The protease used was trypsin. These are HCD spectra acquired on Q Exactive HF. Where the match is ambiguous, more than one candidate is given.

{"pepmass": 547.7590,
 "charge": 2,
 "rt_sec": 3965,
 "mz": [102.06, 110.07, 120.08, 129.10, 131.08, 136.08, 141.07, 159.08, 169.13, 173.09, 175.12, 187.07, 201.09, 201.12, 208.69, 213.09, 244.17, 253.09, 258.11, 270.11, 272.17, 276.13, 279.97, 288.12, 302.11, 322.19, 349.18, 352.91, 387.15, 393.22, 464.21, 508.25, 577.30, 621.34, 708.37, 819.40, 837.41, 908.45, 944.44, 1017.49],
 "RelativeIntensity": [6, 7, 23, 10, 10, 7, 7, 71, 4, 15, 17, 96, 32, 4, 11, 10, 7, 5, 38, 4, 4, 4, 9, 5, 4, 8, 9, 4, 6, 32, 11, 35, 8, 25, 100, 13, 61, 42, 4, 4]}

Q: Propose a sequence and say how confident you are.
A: DAAESLDAFR
Conf.: confident

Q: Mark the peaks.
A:
y1	175.12
y2	322.19
y3	393.22
y4	508.25
y5	621.34
y6	708.37
y7	837.41
y8	908.45
b2	187.07
b3	258.11
b4	387.15
y7-H2O	819.40
a2	159.08
int AE-CO	173.09
int AE	201.09
int SL	201.12
int AES-H2O	270.11
int AES	288.12
immonium E	102.06
immonium F	120.08